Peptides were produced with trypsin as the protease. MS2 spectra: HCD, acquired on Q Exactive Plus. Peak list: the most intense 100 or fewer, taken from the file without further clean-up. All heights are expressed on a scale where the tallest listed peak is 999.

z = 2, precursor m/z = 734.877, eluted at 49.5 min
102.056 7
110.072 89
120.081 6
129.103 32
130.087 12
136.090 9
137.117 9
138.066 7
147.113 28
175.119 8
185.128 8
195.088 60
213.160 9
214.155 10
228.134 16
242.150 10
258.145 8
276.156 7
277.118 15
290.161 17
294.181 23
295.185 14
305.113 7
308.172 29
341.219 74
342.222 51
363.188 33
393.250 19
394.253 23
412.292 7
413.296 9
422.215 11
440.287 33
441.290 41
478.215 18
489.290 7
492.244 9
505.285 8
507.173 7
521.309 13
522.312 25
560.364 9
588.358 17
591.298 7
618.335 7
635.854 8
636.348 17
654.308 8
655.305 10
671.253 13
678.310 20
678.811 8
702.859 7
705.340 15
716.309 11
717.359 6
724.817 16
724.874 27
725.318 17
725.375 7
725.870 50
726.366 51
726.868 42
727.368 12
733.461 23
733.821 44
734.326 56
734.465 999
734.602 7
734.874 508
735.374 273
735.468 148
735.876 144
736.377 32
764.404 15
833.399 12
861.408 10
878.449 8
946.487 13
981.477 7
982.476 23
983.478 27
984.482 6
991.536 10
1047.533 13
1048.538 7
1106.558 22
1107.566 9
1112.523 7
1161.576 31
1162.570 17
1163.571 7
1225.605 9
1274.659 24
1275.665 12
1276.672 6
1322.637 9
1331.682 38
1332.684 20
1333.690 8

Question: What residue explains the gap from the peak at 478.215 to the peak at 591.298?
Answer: Here the gap is 113.083, a match for leucine or isoleucine (L/I) with its residue mass of 113.084.

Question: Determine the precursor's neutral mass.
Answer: Result 1467.739 Da; calc: (m/z − 1.00728) × 2.

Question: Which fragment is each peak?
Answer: 147.113 = y1; 276.156 = y2; 363.188 = y3; 478.215 = y4; 591.298 = y5; 705.340 = y6; 833.399 = y7; 946.487 = y8; 1047.533 = y9; 1161.576 = y10; 1274.659 = y11; 1331.682 = y12; 195.088 = b2; 308.172 = b3; 422.215 = b4; 636.348 = b6; 764.404 = b7; 878.449 = b8; 991.536 = b9; 1106.558 = b10; 1322.637 = b12; 129.103 = y1-H2O; 130.087 = y1-NH3; 258.145 = y2-H2O; 290.161 = b3-H2O; 618.335 = b6-H2O; 725.870 = p-H2O++; 726.366 = p-NH3++; 734.874 = p++; 214.155 = int LQ-CO; 228.134 = int IN; 242.150 = int LQ; 102.056 = imm. E; 110.072 = imm. H; 726.868 = p-NH3++ 13C; 727.368 = p-NH3++ 13C2; 735.374 = p++ 13C; 735.876 = p++ 13C2; 736.377 = p++ 13C3; 1048.538 = y9 13C; 1107.566 = b10 13C; 1162.570 = y10 13C; 1163.571 = y10 13C2; 1275.665 = y11 13C; 1276.672 = y11 13C2; 1332.684 = y12 13C; 1333.690 = y12 13C2

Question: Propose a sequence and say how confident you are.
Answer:
  HGINTLQNLDSEK [99%]

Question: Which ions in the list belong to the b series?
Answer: b2, b3, b4, b6, b7, b8, b9, b10 and b12.